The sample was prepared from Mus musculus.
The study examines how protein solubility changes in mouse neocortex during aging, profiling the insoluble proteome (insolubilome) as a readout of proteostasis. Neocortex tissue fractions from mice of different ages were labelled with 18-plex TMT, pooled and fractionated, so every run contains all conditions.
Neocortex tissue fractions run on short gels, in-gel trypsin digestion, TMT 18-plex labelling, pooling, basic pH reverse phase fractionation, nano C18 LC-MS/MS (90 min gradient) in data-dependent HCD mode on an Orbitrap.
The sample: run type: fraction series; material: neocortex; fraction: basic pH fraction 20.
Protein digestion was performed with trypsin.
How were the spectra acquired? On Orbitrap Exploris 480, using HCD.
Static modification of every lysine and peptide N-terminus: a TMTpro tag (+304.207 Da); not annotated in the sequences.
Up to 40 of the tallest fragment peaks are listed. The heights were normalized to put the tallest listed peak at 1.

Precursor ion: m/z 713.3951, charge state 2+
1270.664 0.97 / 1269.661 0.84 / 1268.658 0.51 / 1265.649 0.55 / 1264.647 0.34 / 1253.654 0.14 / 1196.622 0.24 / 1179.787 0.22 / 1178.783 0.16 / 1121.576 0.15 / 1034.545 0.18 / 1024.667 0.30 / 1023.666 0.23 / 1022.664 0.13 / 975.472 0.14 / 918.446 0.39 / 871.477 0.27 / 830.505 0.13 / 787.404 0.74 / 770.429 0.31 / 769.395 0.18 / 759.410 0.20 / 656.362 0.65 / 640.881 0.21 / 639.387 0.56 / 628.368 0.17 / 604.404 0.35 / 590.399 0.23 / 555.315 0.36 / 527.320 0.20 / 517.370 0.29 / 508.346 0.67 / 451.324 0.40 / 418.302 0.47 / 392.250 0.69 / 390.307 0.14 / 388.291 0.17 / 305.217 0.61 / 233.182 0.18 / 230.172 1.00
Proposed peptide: SYTMMGK
Estimated confidence: 0.99
Other candidates: none in contention
PTMs: only the fixed ones; Chemical formula: C50[13C]14H106N10[15N]4O17S2; Mass error: +7.3 ppm; Explained intensity: 46%; Backbone bonds with an ion: 6 of 6; Measured neutral mass: 1424.776 Da
Peak identities: y1 = 451.324, y2 = 508.346, y3 = 639.387, y4 = 770.429, y5 = 871.477, y6 = 1034.545, b1 = 392.250, b2 = 555.315, b3 = 656.362, b4 = 787.404, b5 = 918.446, b6 = 975.472, b4-H2O = 769.395, a2 = 527.320, a3 = 628.368, a4 = 759.410, tag ion = 305.217